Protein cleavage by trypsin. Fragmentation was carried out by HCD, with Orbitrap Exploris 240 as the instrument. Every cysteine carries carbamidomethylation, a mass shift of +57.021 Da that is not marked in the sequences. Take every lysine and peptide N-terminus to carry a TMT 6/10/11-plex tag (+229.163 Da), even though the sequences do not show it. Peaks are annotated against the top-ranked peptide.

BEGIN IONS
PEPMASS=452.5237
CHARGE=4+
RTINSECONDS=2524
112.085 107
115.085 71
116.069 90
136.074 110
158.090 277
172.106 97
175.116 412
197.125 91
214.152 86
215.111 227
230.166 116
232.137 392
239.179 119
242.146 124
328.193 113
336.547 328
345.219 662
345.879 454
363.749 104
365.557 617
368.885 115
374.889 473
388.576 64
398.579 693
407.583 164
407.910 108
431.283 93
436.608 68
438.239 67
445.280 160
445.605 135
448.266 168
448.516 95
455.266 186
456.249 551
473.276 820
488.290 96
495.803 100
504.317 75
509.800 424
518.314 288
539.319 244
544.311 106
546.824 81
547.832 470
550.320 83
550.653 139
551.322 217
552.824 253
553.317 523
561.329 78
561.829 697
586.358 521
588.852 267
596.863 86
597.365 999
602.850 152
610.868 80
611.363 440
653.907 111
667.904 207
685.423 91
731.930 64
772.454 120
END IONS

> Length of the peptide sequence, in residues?
11 residues in total.

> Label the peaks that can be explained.
175.116 [y1]; 232.137 [y2]; 345.219 [y3]; 473.276 [y4]; 586.358 [y5]; 685.423 [y6]; 772.454 [y7]; 518.314 [b4++]; 345.879 [b4+++]; 561.829 [b5++]; 374.889 [b5+++]; 611.363 [b6++]; 407.910 [b6+++]; 667.904 [b7++]; 445.605 [b7+++]; 731.930 [b8++]; 488.290 [b8+++]; 158.090 [y1-NH3]; 215.111 [y2-NH3]; 328.193 [y3-NH3]; 455.266 [y4-H2O]; 456.249 [y4-NH3]; 363.749 [b2-NH3++]; 445.280 [b3-NH3++]; 509.800 [b4-NH3++]; 552.824 [b5-H2O++]; 553.317 [b5-NH3++]; 602.850 [b6-NH3++]; 448.266 [prec-NH3++++]; 214.152 [int(LQ-CO)]; 242.146 [int(LQ)]; 112.085 [imm. R-NH3]; 136.074 [imm. Y]; 230.166 [intact tag]; 448.516 [prec-NH3++++ M+1]

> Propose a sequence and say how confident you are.
RKYESVLQLGR 99%

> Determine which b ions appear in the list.
b4, b5, b6, b7 and b8.